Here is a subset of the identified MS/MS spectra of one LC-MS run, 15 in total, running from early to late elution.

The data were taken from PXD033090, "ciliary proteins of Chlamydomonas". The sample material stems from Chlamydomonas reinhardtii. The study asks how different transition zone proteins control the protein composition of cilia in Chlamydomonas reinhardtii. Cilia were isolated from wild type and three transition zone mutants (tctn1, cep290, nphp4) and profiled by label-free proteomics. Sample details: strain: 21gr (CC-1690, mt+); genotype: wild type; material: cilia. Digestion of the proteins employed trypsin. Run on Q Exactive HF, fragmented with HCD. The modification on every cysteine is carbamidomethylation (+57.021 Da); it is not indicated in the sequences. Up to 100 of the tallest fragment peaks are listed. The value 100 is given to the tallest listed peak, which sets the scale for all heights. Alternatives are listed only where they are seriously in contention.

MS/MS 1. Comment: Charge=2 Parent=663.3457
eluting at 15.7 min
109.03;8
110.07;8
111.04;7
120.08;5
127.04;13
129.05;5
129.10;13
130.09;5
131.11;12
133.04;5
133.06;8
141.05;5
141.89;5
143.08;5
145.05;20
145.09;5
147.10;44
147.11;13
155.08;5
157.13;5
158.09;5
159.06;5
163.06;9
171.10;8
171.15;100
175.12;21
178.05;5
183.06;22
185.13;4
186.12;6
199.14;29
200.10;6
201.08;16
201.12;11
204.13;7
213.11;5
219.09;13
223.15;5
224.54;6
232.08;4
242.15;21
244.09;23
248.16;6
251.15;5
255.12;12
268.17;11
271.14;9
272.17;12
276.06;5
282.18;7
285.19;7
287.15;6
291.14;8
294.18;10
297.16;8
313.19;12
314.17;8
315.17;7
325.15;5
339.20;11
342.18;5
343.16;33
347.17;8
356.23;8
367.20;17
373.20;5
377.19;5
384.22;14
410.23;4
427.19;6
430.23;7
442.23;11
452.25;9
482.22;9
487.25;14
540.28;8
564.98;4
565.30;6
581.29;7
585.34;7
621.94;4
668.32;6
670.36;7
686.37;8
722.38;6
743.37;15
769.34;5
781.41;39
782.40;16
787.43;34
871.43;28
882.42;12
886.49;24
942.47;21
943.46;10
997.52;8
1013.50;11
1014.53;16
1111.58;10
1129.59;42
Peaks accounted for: 147.11 y1 | 373.20 y3 | 430.23 y4 | 487.25 y5 | 743.37 y9 | 871.43 y11 | 942.47 y12 | 1013.50 y13 | 242.15 b3 | 313.19 b4 | 384.22 b5 | 129.10 y1-H2O | 130.09 y1-NH3 | 540.28 y6-H2O | 285.19 a4 | 356.23 a5
Rank 1: AGLAAAGAGGAAGGPEK
Estimated confidence: 99%
Calculated monoisotopic mass: 1324.6735 Da
Error: +2.5 ppm

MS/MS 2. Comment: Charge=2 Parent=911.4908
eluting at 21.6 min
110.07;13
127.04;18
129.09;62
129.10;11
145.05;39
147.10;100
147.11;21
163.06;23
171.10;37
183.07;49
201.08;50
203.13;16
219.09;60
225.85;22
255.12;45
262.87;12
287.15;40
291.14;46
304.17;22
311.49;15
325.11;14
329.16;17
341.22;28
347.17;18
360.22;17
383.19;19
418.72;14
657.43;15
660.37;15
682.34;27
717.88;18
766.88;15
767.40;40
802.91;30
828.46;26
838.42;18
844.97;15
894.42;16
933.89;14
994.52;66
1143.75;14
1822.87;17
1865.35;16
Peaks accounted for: 147.11 y1 | 360.22 y4 | 660.37 y8 | 828.46 y10 | 304.17 b2 | 994.52 b10 | 682.34 b15(2+) | 767.40 b17(2+) | 802.91 b18(2+) | 838.42 b19(2+) | 129.10 y1-H2O | 287.15 b2-NH3 | 110.07 Imm-H
Rank 1: FRPIGGGATHPAGSGVAAAK
Estimated confidence: 90%
Calculated monoisotopic mass: 1820.9646 Da
Error: +1.4 ppm

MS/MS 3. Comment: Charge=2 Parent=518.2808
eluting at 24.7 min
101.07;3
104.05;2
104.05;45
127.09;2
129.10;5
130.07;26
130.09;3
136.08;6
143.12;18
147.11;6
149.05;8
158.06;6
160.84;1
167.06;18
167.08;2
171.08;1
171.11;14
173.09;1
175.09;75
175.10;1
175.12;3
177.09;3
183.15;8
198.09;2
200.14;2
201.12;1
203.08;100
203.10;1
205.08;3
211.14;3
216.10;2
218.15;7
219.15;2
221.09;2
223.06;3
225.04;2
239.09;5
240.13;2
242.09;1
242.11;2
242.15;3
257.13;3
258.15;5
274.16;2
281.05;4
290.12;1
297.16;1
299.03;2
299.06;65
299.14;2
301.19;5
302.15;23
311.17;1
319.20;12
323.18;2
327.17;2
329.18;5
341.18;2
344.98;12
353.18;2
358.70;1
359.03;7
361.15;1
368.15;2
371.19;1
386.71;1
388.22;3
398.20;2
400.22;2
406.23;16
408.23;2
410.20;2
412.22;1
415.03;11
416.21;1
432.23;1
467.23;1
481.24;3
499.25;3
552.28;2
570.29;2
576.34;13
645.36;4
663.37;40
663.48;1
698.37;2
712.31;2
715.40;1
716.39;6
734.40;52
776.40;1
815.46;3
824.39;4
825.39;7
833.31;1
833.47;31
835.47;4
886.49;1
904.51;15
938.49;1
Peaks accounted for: 147.11 y1 | 218.15 y2 | 319.20 y3 | 406.23 y4 | 576.34 y6 | 663.37 y7 | 734.40 y8 | 833.47 y9 | 904.51 y10 | 203.08 b2 | 302.15 b3 | 129.10 y1-H2O | 130.09 y1-NH3 | 200.14 y2-H2O | 201.12 y2-NH3 | 301.19 y3-H2O | 388.22 y4-H2O | 645.36 y7-H2O | 716.39 y8-H2O | 358.70 y8-H2O(2+) | 815.46 y9-H2O | 408.23 y9-H2O(2+) | 886.49 y10-H2O | 175.09 a2 | 274.16 a3 | 143.12 AV-CO internal | 171.11 AV internal | 173.09 TA internal | 198.09 ASG-H2O internal | 216.10 ASG internal | 240.13 VAS-H2O internal | 242.15 AVA internal | 258.15 VAS internal | 329.18 AVAS internal | 104.05 Imm-M
Rank 1: MAVASGLSTAK
Estimated confidence: 99%
Calculated monoisotopic mass: 1034.5430 Da
Error: +3.9 ppm

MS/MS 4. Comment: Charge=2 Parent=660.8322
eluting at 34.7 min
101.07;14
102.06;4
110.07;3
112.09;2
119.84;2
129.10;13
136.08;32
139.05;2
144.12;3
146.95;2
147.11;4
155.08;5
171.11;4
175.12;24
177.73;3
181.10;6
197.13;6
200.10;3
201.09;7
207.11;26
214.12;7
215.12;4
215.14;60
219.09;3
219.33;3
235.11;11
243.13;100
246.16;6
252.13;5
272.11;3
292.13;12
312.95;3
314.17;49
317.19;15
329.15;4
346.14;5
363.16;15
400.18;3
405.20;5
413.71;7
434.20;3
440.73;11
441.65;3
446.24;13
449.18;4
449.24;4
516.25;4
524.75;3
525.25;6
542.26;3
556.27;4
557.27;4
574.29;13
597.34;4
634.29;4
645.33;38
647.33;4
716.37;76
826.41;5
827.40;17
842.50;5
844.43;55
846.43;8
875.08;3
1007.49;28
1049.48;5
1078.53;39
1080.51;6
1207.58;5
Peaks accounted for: 175.12 y1 | 246.16 y2 | 317.19 y3 | 446.24 y4 | 574.29 y5 | 645.33 y6 | 716.37 y7 | 844.43 y8 | 1007.49 y9 | 1078.53 y10 | 1207.58 y11 | 243.13 b2 | 314.17 b3 | 557.27 y5-NH3 | 827.40 y8-NH3 | 413.71 y8-H2O(2+) | 215.14 a2 | 200.10 QA internal | 201.09 EA internal | 207.11 AY-CO internal | 235.11 AY internal | 292.13 YQ internal | 329.15 AQE internal | 363.16 AYQ internal | 400.18 AAQE internal | 434.20 AYQA internal | 101.07 Imm-Q | 102.06 Imm-E | 112.09 Imm-R-NH3 | 136.08 Imm-Y
Rank 1: LEAYQAAQEAAR
Estimated confidence: 99%
Calculated monoisotopic mass: 1319.6470 Da
Error: +2.2 ppm

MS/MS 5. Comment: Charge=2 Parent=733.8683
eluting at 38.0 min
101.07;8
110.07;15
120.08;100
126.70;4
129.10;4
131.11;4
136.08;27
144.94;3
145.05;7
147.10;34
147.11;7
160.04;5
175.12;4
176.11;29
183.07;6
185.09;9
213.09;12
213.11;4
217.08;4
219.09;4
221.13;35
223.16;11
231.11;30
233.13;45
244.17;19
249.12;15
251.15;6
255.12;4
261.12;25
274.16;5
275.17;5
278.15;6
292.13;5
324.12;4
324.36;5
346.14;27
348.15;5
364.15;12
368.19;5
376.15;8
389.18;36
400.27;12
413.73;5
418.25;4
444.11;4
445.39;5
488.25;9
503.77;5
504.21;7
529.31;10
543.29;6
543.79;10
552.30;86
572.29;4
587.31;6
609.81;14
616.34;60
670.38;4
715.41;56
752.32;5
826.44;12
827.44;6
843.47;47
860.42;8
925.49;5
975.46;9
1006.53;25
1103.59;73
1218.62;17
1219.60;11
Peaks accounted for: 147.11 y1 | 244.17 y2 | 400.27 y3 | 529.31 y4 | 616.34 y5 | 715.41 y6 | 843.47 y7 | 1006.53 y8 | 503.77 y8(2+) | 1103.59 y9 | 552.30 y9(2+) | 1218.62 y10 | 609.81 y10(2+) | 249.12 b2 | 364.15 b3 | 752.32 b6 | 129.10 y1-H2O | 826.44 y7-NH3 | 413.73 y7-NH3(2+) | 543.29 y9-H2O(2+) | 543.79 y9-NH3(2+) | 231.11 b2-H2O | 346.14 b3-H2O | 221.13 a2 | 185.09 DP-CO internal | 213.09 DP internal | 217.08 TD internal | 233.13 PY-CO internal | 261.12 PY internal | 292.13 YQ internal | 376.15 DPY internal | 389.18 PYQ internal | 488.25 PYQV internal | 504.21 DPYQ internal | 101.07 Imm-Q | 120.08 Imm-F | 136.08 Imm-Y
Rank 1: FTDPYQVSERPK
Estimated confidence: 99%
Calculated monoisotopic mass: 1465.7201 Da
Error: +1.3 ppm

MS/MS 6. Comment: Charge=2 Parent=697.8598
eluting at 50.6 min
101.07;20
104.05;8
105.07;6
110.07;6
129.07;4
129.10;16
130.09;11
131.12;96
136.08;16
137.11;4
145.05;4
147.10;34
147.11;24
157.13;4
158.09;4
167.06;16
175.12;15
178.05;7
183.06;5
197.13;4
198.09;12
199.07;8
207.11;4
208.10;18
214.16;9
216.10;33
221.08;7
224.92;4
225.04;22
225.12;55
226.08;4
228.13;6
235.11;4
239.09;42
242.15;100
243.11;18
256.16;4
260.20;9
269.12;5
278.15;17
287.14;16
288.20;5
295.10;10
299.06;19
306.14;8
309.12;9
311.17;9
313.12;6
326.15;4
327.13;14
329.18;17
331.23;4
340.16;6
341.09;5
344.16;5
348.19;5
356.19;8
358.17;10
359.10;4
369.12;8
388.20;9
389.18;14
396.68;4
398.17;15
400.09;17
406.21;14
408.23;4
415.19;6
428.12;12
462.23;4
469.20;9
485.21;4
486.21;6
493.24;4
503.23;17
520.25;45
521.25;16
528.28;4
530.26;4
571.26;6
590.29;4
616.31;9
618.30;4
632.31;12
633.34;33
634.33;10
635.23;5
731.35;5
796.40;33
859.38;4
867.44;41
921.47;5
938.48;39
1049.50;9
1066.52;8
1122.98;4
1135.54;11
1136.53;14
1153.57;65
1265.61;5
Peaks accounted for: 147.11 y1 | 278.15 y2 | 406.21 y3 | 520.25 y4 | 633.34 y5 | 796.40 y6 | 867.44 y7 | 938.48 y8 | 1153.57 y10 | 242.15 b2 | 329.18 b3 | 528.28 b5 | 129.10 y1-H2O | 130.09 y1-NH3 | 389.18 y3-NH3 | 503.23 y4-NH3 | 616.31 y5-NH3 | 1049.50 y9-NH3 | 1136.53 y10-NH3 | 632.31 y11-H2O(2+) | 225.12 b2-NH3 | 311.17 b3-H2O | 214.16 a2 | 198.09 QS-H2O internal | 207.11 AY-CO internal | 216.10 QS internal | 228.13 LN internal | 235.11 AY internal | 243.11 NQ internal | 269.12 SQA-H2O internal | 287.14 SQA internal | 306.14 AAY internal | 326.15 QSQ-H2O internal | 344.16 QSQ internal | 348.19 AYL internal | 356.19 LNQ internal | 358.17 SQAA internal | 415.19 QSQA internal | 462.23 AYLN internal | 101.07 Imm-Q | 104.05 Imm-M | 136.08 Imm-Y
Rank 1: IQSQAAYLNQMK
Estimated confidence: 99%
Calculated monoisotopic mass: 1393.7024 Da
Error: +1.9 ppm

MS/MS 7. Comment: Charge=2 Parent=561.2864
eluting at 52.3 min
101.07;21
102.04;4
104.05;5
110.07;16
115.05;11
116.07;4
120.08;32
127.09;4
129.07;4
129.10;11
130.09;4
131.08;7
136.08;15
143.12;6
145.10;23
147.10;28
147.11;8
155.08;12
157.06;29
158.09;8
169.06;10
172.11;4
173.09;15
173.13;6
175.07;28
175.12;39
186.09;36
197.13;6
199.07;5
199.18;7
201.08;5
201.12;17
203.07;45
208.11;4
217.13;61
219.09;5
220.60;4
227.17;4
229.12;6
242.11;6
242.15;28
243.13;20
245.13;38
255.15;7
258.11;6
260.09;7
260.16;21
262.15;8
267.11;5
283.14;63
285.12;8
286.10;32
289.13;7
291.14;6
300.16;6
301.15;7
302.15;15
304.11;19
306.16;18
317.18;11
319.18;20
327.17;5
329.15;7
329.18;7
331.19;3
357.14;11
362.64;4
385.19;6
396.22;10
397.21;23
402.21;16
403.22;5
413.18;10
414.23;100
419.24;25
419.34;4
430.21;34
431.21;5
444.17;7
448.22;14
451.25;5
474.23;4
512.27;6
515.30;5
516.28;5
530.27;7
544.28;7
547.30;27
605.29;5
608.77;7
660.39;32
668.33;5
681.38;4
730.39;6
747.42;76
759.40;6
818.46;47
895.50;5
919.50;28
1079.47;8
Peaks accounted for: 175.12 y1 | 306.16 y2 | 419.24 y3 | 547.30 y4 | 660.39 y5 | 747.42 y6 | 818.46 y7 | 919.50 y8 | 203.07 b2 | 304.11 b3 | 158.09 y1-NH3 | 289.13 y2-NH3 | 402.21 y3-NH3 | 530.27 y4-NH3 | 730.39 y6-NH3 | 451.25 y8-H2O(2+) | 286.10 b3-H2O | 357.14 b4-H2O | 444.17 b5-H2O | 175.07 a2 | 329.18 SLQ internal | 101.07 Imm-Q | 104.05 Imm-M
Rank 1: SDTASLQLMR
Estimated confidence: 99%
Calculated monoisotopic mass: 1120.5547 Da
Error: +3.2 ppm

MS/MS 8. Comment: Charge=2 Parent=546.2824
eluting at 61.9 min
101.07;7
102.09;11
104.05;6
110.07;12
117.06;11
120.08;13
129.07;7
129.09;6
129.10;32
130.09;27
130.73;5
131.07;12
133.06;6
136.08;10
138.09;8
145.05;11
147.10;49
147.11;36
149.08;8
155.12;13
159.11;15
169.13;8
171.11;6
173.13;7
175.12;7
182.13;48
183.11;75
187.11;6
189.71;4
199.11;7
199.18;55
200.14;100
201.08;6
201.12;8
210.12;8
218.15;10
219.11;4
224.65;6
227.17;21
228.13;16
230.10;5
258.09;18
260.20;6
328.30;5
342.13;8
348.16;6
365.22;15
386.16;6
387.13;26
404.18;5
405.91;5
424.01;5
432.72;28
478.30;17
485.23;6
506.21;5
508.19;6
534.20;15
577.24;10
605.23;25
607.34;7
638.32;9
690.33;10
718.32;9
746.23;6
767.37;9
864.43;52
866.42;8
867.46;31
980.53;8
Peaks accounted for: 147.11 y1 | 260.20 y2 | 478.30 y4 | 607.34 y5 | 767.37 y6 | 864.43 y7 | 432.72 y7(2+) | 228.13 b2 | 129.10 y1-H2O | 130.09 y1-NH3 | 210.12 b2-H2O | 101.07 a1 | 200.14 a2 | 348.16 EFA internal | 387.13 PCE internal | 508.19 CEFA internal | 534.20 PCEF internal | 718.32 PCEFAI internal | 120.08 Imm-F
Rank 1: QVPCEFAIK
Estimated confidence: 99%
Calculated monoisotopic mass: 1090.5481 Da
Error: +2.0 ppm

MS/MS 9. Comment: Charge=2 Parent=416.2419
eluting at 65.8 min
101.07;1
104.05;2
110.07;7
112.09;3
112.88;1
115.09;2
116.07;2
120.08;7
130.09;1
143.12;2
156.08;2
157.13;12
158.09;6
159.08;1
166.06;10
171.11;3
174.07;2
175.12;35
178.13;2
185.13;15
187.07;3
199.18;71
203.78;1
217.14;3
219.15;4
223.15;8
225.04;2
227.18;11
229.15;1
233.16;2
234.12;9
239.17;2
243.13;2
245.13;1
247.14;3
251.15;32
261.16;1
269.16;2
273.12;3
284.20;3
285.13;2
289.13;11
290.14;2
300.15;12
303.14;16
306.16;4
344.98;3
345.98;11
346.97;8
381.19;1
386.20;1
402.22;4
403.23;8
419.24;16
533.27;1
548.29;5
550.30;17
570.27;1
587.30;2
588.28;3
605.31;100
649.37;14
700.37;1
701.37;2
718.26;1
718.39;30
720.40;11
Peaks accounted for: 175.12 y1 | 306.16 y2 | 419.24 y3 | 548.29 y4 | 605.31 y5 | 718.39 y6 | 227.18 b2 | 284.20 b3 | 158.09 y1-NH3 | 289.13 y2-NH3 | 402.22 y3-NH3 | 587.30 y5-H2O | 588.28 y5-NH3 | 701.37 y6-NH3 | 199.18 a2 | 143.12 LG-CO internal | 159.08 GE-CO internal | 171.11 LG internal | 187.07 GE internal | 217.14 LM-CO internal | 243.13 EL internal | 245.13 LM internal | 300.15 LGE internal | 104.05 Imm-M | 112.09 Imm-R-NH3
Rank 1: LLGELMR
Estimated confidence: 99%
Calculated monoisotopic mass: 830.4684 Da
Error: +1.0 ppm

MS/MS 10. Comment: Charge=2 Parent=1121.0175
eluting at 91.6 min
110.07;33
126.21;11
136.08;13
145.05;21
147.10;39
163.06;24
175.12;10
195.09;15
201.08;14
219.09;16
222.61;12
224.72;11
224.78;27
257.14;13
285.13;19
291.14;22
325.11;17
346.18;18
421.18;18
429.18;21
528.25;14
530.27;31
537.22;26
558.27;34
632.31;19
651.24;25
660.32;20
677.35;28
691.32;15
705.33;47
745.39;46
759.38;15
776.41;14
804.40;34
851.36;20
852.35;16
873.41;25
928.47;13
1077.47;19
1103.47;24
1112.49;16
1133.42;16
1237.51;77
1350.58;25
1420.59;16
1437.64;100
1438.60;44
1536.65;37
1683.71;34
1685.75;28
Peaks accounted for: 175.12 y1 | 346.18 y3 | 632.31 y6 | 745.39 y7 | 1237.51 y11 | 1350.58 y12 | 1437.64 y13 | 558.27 b5 | 705.33 b6 | 804.40 b7 | 528.25 y5-NH3 | 1420.59 y13-NH3 | 873.41 b8-H2O | 530.27 a5 | 776.41 a7 | 1112.49 p-NH3(2+) | 195.09 GH internal | 257.14 HF-CO internal | 285.13 HF internal | 429.18 SGHF internal | 110.07 Imm-H | 136.08 Imm-Y
Rank 1: IYSGHFVSIGCCDISAQGNR
Estimated confidence: 90%
Calculated monoisotopic mass: 2240.0103 Da
Error: +4.5 ppm

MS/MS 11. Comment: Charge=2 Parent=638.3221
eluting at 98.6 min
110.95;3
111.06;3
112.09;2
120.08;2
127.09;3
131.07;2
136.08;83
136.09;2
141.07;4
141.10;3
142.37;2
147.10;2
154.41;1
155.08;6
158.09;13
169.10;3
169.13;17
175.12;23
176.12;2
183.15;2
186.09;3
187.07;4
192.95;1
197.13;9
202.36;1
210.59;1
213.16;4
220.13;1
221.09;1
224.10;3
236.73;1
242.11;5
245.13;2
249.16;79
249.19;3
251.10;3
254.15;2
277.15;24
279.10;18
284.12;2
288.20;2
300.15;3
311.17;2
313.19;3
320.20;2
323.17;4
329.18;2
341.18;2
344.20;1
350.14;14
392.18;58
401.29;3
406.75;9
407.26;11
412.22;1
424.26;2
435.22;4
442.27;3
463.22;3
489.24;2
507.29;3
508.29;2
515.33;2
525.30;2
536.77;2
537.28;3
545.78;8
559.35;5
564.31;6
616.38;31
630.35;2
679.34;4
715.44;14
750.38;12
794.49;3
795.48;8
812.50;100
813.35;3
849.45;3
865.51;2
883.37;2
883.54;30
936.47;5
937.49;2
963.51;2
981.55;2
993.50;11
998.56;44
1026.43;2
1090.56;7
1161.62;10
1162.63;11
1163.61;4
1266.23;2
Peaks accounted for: 175.12 y1 | 564.31 y4 | 679.34 y5 | 750.38 y6 | 849.45 y7 | 936.47 y8 | 993.50 y9 | 1090.56 y10 | 545.78 y10(2+) | 186.09 b2 | 536.77 y10-H2O(2+) | 537.28 y10-NH3(2+) | 158.09 a2 | 112.09 Imm-R-NH3 | 120.08 Imm-F | 176.12 y1 isotope
Rank 1: NAPGSVADFLER
Estimated confidence: 90%
Calculated monoisotopic mass: 1274.6255 Da
Error: +3.2 ppm
Apparently also in the isolation window: IYDAPVGGTLLR (2+, m/z 637.86): 277.15 b2 | 288.20 y2 | 392.18 b3 | 401.29 y3 | 463.22 b4 | 559.35 y5 | 616.38 y6 | 715.44 y7 | 812.50 y8 | 883.54 y9 | 998.56 y10 | 1161.62 y11

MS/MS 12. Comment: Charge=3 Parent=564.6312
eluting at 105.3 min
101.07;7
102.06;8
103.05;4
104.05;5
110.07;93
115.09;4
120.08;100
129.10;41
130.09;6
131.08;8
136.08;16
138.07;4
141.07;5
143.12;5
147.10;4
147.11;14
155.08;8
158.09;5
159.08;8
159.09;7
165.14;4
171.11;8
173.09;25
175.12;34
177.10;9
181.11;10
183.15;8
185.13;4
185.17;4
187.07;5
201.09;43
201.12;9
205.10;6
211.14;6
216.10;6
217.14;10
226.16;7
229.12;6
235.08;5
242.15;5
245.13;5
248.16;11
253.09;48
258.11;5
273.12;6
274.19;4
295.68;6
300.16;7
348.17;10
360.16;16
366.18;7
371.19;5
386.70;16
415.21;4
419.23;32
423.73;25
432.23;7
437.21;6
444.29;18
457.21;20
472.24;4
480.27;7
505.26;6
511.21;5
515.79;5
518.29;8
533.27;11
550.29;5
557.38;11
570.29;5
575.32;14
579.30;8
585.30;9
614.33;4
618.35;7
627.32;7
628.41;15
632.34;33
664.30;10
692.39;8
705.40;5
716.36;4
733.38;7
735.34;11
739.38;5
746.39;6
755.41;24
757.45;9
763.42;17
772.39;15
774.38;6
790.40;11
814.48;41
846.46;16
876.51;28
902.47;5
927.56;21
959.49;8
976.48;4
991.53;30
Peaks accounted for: 147.11 y1 | 248.16 y2 | 419.23 y4 | 518.29 y5 | 575.32 y6 | 632.34 y7 | 733.38 y8 | 790.40 y9 | 226.16 b2 | 585.30 b5 | 755.41 b7 | 902.47 b8 | 959.49 b9 | 129.10 y1-H2O | 130.09 y1-NH3 | 173.09 y3-NH3(2+) | 614.33 y7-H2O | 716.36 y8-NH3 | 772.39 y9-H2O | 386.70 y9-H2O(2+) | 976.48 y11-H2O | 216.10 GTG internal | 273.12 GNT internal | 360.16 PFD internal | 457.21 PPFD internal | 570.29 PPFDL internal | 120.08 Imm-F
Rank 1: KPPFDLGFGTGGVGNTK
Estimated confidence: 99%
Calculated monoisotopic mass: 1690.8679 Da
Error: +2.3 ppm

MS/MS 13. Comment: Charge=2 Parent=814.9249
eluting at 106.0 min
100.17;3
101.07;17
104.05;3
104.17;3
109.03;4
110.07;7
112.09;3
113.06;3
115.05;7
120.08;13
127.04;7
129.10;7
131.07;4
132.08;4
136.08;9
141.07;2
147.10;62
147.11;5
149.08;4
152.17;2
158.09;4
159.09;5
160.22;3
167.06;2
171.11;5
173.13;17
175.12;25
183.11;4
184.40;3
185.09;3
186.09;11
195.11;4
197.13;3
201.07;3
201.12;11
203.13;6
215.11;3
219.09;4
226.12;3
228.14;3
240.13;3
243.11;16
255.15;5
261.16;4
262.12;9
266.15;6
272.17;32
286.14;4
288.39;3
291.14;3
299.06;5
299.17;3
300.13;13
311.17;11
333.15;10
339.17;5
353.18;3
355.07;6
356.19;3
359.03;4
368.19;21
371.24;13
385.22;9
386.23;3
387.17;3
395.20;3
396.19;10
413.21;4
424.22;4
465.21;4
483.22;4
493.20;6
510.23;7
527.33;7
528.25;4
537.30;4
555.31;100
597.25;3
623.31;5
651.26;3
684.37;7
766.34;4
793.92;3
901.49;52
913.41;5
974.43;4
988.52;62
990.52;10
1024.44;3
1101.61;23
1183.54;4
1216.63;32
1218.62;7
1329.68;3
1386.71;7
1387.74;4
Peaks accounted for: 175.12 y1 | 272.17 y2 | 371.24 y3 | 527.33 y5 | 901.49 y8 | 988.52 y9 | 1101.61 y10 | 1216.63 y11 | 115.05 b2 | 243.11 b3 | 300.13 b4 | 413.21 b5 | 528.25 b6 | 158.09 y1-NH3 | 255.15 y2-NH3 | 395.20 b5-H2O | 396.19 b5-NH3 | 510.23 b6-H2O | 623.31 b7-H2O | 215.11 a3 | 385.22 a5 | 286.14 GLD internal | 299.17 QGL internal | 356.19 GQGL internal | 101.07 Imm-Q | 112.09 Imm-R-NH3 | 136.08 Imm-Y
Rank 1: GGQGLDISPYNGVVPR
Estimated confidence: 99%
Calculated monoisotopic mass: 1627.8318 Da
Error: +2.1 ppm

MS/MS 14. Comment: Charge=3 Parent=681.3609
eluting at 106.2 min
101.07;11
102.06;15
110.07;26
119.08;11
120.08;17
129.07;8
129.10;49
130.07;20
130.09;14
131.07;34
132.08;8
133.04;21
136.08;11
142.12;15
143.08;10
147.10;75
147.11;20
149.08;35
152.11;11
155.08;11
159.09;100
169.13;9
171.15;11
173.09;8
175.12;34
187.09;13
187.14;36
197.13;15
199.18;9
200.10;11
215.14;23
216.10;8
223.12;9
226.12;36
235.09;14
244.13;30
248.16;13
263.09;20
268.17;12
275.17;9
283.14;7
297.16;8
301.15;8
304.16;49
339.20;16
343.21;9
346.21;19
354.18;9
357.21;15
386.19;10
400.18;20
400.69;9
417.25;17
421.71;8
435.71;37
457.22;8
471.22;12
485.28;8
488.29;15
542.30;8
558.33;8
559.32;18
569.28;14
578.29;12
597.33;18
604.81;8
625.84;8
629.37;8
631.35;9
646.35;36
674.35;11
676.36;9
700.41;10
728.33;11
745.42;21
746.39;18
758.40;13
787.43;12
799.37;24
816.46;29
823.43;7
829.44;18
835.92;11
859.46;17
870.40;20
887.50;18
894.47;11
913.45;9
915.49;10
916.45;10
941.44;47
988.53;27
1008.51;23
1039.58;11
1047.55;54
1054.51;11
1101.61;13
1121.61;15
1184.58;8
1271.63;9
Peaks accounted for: 147.11 y1 | 275.17 y2 | 346.21 y3 | 417.25 y4 | 488.29 y5 | 559.32 y6 | 646.35 y7 | 745.42 y8 | 816.46 y9 | 887.50 y10 | 988.53 y11 | 728.33 b8 | 799.37 b9 | 400.18 b9(2+) | 870.40 b10 | 435.71 b10(2+) | 941.44 b11 | 471.22 b11(2+) | 578.29 b13(2+) | 129.10 y1-H2O | 130.09 y1-NH3 | 542.30 y6-NH3 | 569.28 b13-H2O(2+) | 604.81 b14-H2O(2+) | 913.45 a11 | 200.10 GAA internal | 226.12 TAA-H2O internal | 244.13 TAA internal | 301.15 SAAA internal | 357.21 AALT internal | 101.07 Imm-Q | 102.06 Imm-E
Rank 1: GREEGAAGAAALTAAVSAAAAQK
Estimated confidence: 99%
Calculated monoisotopic mass: 2041.0552 Da
Error: +2.8 ppm

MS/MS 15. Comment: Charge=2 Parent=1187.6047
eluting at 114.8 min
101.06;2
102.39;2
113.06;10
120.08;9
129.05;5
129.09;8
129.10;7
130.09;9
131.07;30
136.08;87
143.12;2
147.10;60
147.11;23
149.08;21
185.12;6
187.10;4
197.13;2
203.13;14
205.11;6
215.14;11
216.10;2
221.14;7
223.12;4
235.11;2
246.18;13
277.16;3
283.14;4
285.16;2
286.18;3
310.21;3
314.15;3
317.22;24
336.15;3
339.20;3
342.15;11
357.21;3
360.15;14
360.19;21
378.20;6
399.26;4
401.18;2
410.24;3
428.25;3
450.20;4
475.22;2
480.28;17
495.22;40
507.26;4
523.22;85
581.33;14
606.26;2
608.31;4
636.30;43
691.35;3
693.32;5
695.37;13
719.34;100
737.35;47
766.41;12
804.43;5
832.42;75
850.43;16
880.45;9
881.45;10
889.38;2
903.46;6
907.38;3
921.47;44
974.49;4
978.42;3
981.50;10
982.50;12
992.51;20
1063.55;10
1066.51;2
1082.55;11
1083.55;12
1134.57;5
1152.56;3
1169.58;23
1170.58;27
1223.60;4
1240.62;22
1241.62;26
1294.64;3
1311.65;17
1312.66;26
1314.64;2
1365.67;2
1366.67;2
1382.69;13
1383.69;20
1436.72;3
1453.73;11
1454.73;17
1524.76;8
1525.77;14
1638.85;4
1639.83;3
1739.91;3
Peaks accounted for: 147.11 y1 | 246.18 y2 | 317.22 y3 | 480.28 y4 | 581.33 y5 | 695.37 y6 | 766.41 y7 | 880.45 y8 | 981.50 y9 | 1082.55 y10 | 1169.58 y11 | 1240.62 y12 | 1311.65 y13 | 1382.69 y14 | 1453.73 y15 | 1524.76 y16 | 360.15 b3 | 523.22 b4 | 636.30 b5 | 737.35 b6 | 850.43 b7 | 921.47 b8 | 992.51 b9 | 1063.55 b10 | 129.10 y1-H2O | 130.09 y1-NH3 | 1152.56 y11-NH3 | 1223.60 y12-NH3 | 1365.67 y14-NH3 | 342.15 b3-H2O | 719.34 b6-H2O | 832.42 b7-H2O | 903.46 b8-H2O | 974.49 b9-H2O | 495.22 a4 | 608.31 a5 | 197.13 LT-H2O internal | 215.14 LT internal | 216.10 TN internal | 235.11 YA internal | 285.16 AAAA internal | 286.18 TLA internal | 336.15 TYA internal | 357.21 TLAA internal | 360.19 YLT-H2O internal | 378.20 YLT internal | 399.26 LTLA internal | 401.18 TNAN internal | 450.20 ANTY internal | 120.08 Imm-F | 136.08 Imm-Y | 982.50 y9 isotope | 1083.55 y10 isotope | 1170.58 y11 isotope | 1241.62 y12 isotope | 1312.66 y13 isotope | 1366.67 y14-NH3 isotope | 1383.69 y14 isotope | 1454.73 y15 isotope | 1525.77 y16 isotope
Rank 1: (-17.03)-QTFYLTLAAAAASTTNANTYAVK
Estimated confidence: 99%
Calculated monoisotopic mass: 2373.1852 Da
Error: +4.0 ppm